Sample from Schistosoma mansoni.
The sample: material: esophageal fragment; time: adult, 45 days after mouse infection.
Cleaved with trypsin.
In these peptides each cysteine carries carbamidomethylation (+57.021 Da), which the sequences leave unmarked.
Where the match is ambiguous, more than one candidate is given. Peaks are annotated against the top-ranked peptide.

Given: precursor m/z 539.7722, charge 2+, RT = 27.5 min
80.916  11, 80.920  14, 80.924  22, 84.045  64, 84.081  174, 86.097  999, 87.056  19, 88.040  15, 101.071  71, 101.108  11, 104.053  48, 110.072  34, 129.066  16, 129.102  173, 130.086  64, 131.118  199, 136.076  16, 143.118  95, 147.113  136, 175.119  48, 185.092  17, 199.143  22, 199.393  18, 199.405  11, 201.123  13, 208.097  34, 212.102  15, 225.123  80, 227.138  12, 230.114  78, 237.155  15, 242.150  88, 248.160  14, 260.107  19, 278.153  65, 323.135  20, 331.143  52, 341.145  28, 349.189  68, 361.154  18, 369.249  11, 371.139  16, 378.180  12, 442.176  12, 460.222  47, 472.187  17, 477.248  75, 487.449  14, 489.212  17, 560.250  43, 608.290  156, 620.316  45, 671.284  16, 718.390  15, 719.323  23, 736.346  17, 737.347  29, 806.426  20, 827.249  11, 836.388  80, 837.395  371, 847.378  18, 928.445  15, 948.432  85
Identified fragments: 84.05 Imm-Q-NH3 | 84.08 Imm-K-NH3 | 86.10 Imm-L/I | 101.07 Imm-Q | 101.11 Imm-K | 104.05 Imm-M | 129.10 y1-H2O | 130.09 y1-NH3 | 147.11 y1 | 212.10 internal QT-H2O | 225.12 b2-NH3 | 230.11 internal QT | 242.15 b2 | 260.11 internal QM | 278.15 y2 | 331.14 internal MQA | 349.19 y3 | 361.15 internal TQM | 460.22 y4-NH3 | 477.25 y4 | 489.21 internal QTQM | 608.29 y5 | 719.32 y6-NH3 | 736.35 y6 | 837.40 y7 | 948.43 y8-NH3
Match: IQTQMQAMK, very strong
Calculated monoisotopic mass: 1077.5311 Da
Precursor mass error: -1.1 ppm
Intensity explained: 74%
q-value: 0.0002
Protein match: Calcium-transporting ATPase (A0A5K4F3X6)
Stretches of unproven order: I1-Q2